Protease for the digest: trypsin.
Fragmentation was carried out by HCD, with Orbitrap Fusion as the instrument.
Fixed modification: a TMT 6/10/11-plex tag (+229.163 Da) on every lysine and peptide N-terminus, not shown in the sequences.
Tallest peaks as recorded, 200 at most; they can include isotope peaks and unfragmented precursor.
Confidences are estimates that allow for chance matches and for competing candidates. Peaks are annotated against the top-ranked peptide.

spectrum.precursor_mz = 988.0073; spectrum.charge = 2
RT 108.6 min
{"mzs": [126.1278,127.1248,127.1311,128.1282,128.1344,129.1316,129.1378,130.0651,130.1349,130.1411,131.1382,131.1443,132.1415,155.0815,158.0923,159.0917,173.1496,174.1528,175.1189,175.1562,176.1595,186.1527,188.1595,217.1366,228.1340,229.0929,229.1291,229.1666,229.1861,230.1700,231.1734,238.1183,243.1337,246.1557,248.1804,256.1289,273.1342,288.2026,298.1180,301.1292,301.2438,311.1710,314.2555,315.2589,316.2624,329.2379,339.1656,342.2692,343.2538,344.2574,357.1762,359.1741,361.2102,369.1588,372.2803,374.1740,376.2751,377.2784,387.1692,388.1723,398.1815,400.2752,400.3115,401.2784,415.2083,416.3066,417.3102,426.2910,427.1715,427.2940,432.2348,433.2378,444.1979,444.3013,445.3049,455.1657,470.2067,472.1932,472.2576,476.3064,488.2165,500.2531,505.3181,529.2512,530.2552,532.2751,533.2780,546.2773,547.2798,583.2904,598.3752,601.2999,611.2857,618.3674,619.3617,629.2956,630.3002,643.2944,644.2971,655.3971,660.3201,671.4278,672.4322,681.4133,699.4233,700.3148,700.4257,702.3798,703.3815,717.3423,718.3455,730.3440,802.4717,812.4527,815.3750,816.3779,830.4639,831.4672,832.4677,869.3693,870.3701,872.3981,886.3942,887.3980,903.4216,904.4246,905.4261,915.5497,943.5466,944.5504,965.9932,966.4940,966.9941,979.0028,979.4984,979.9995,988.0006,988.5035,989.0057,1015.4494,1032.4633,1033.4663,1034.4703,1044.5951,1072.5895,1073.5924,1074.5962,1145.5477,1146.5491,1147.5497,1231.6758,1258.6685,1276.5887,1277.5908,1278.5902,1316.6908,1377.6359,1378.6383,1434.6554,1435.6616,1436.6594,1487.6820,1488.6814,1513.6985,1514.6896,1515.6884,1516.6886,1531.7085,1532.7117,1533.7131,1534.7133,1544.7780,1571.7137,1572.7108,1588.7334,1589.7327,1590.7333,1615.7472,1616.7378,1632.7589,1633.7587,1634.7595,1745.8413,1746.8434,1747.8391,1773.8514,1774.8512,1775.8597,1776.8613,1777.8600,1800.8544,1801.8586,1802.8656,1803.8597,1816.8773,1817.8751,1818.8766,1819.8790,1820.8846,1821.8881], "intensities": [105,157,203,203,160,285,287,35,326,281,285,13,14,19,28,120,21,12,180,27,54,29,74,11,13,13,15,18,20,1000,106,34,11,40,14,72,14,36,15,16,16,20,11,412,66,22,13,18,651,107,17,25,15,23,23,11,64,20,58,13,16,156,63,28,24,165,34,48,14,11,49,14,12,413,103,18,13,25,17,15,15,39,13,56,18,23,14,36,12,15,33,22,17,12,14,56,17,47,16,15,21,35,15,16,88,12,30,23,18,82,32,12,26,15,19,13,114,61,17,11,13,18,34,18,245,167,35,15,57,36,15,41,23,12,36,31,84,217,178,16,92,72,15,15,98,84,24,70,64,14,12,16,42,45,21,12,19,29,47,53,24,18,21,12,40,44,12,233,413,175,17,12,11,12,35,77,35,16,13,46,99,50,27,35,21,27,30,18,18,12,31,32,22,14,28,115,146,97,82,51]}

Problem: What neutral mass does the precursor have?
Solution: The m/z less the proton mass (1.00728), all multiplied by 2, is 1974.000 Da.

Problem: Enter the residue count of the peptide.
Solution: 15 amino acid residues.

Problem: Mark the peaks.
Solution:
ion	m/z
y1 +R	175.1189
y2 +A	246.1557
y3 +W	432.2348
y4 +N	546.2773
y5 +N	660.3201
y6 +G	717.3423
y7 +W	903.4216
y8 +E	1032.4633
y9 +I	1145.5477
y10 +M	1276.5887
y11 +T	1377.6359
y12 +G	1434.6554
y13 +P	1531.7085
y14 +T	1632.7589
b1 +L	343.2538
b2 +T	444.3013
b4 +PG	598.3752
b5 +T	699.4233
b6 +M	830.4639
b7 +I	943.5466
b8 +E	1072.5895
b9 +W	1258.6685
y1-NH3	158.0923
y2-NH3	229.1291
y3-NH3	415.2083
y4-NH3	529.2512
y5-NH3	643.2944
y6-NH3	700.3148
y7-NH3	886.3942
y13-H2O	1513.6985
y13-NH3	1514.6896
b2-H2O	426.2910
b5-H2O	681.4133
b6-H2O	812.4527
a1	315.2589
a2	416.3066
a5	671.4278
a6	802.4717
a7	915.5497
a8	1044.5951
precursor-H2O(2+)	979.0028
precursor-NH3(2+)	979.4984
precursor(2+)	988.0006
int. PG	155.0815
int. NN	229.0929
int. TPG-H2O	238.1183
int. IE	243.1337
int. TPG	256.1289
int. NW-CO	273.1342
int. NW	301.1292
int. TPGT	357.1762
int. MIE	374.1740
int. PGTM	387.1692
int. WGNN	472.1932
int. PGTMI	500.2531
int. PGTMIE	629.2956
imm(W)	159.0917
intact tag	230.1700
reporter ion	126.1278
reporter ion	127.1248
reporter ion	127.1311
reporter ion	128.1282
reporter ion	128.1344
reporter ion	129.1316
reporter ion	129.1378
reporter ion	130.1349
reporter ion	130.1411
reporter ion	131.1382
reporter ion	131.1443
reporter ion isotope	132.1415
intact tag isotope	231.1734
a1 isotope	316.2624
b1 isotope	344.2574
int. PGTM isotope	388.1723
a2 isotope	417.3102
b2-H2O isotope	427.2940
y3 isotope	433.2378
b2 isotope	445.3049
y4-NH3 isotope	530.2552
y4 isotope	547.2798
int. PGTMIE isotope	630.3002
y5-NH3 isotope	644.2971
a5 isotope	672.4322
b5 isotope	700.4257
y6 isotope	718.3455
b6 isotope	831.4672
b6 2nd isotope	832.4677
y7-NH3 isotope	887.3980
y7 isotope	904.4246
y7 2nd isotope	905.4261
b7 isotope	944.5504
precursor-NH3(2+) isotope	979.9995
y8 isotope	1033.4663
y8 2nd isotope	1034.4703
b8 isotope	1073.5924
b8 2nd isotope	1074.5962
y9 isotope	1146.5491
y9 2nd isotope	1147.5497
y10 isotope	1277.5908
y10 2nd isotope	1278.5902
y11 isotope	1378.6383
y12 isotope	1435.6616
y12 2nd isotope	1436.6594
y13-NH3 isotope	1515.6884
y13-NH3 2nd isotope	1516.6886
y13 isotope	1532.7117
y13 2nd isotope	1533.7131
y13 3rd isotope	1534.7133

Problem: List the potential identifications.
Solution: {"LTPGTMIEWGNNWAR": "99%"}

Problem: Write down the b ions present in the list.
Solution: b1, b2, b4, b5, b6, b7, b8 and b9.

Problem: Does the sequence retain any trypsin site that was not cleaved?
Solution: None were missed.

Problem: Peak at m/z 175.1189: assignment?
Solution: That peak, m/z 175.1189, is y1: the last residue (R), charge 1+.